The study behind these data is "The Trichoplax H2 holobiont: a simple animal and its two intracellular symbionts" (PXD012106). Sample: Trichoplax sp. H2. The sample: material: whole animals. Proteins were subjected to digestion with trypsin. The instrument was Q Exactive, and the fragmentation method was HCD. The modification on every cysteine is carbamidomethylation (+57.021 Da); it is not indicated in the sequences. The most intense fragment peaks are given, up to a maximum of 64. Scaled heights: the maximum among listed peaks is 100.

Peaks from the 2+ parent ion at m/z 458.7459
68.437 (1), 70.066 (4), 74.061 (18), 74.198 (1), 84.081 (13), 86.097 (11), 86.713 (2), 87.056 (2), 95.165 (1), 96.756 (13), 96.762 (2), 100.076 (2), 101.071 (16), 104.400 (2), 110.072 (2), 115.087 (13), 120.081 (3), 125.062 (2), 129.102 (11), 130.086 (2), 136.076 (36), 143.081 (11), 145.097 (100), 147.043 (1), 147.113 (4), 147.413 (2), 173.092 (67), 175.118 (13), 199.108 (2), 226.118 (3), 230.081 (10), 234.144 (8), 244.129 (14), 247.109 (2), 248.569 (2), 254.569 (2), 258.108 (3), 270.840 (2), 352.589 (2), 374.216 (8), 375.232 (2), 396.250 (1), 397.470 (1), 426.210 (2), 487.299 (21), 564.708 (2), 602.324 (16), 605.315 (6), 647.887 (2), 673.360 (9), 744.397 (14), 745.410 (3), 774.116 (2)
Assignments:
mz,ion
175.118,y1 +R
374.216,y3 +AQ
487.299,y4 +L
602.324,y5 +D
673.360,y6 +A
744.397,y7 +A
173.092,b2 +TA
244.129,b3 +A
226.118,b3-H2O
74.061,a1
145.097,a2
115.087,internal-AA-CO
143.081,internal-AA
258.108,internal-AAD
86.097,immonium L/I
101.071,immonium Q
Peptide call: TAAADLAQR, probability 99%
Elemental formula: C37H65N13O14
Calculated mass: 915.4774 Da
Share of listed intensity explained: 68%
Bonds covered: 6 of 8
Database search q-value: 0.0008